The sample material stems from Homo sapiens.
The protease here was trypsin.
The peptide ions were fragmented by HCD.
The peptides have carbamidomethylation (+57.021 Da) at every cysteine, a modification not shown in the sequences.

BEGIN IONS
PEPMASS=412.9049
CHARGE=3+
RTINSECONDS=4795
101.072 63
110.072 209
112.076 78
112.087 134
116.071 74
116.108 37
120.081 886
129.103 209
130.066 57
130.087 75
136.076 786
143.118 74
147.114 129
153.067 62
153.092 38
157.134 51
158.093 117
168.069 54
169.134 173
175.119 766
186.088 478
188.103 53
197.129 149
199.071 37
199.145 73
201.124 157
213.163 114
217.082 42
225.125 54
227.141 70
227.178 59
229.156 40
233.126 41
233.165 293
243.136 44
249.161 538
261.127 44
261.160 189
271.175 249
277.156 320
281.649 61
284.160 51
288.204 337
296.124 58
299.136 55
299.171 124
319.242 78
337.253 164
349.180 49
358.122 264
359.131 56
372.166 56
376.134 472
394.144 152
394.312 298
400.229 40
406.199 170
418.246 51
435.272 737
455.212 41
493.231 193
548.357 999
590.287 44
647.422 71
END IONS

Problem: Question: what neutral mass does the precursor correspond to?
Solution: Neutral mass = 3 × (m/z − 1.00728) = 1235.693 Da.

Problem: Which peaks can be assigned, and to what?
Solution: y1 +R 175.119, y2 +L 288.204, y3 +F 435.272, y4 +L 548.357, y5 +V 647.422, b2 +YI 277.156, b3 +E 406.199, b4 +S 493.231, b5 +P 590.287, y1-17 158.093, y2-17 271.175, y3-17 418.246, a2 249.161, PV-28 internal 169.134, PV internal 197.129, ES-18 internal 199.071, ES internal 217.082, IE-18 internal 225.125, LF-28 internal 233.165, IE internal 243.136, LF internal 261.160, SPV internal 284.160, R-17 immonium 112.087, F immonium 120.081, Y immonium 136.076

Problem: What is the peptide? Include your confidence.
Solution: YIESPVLFLR, confident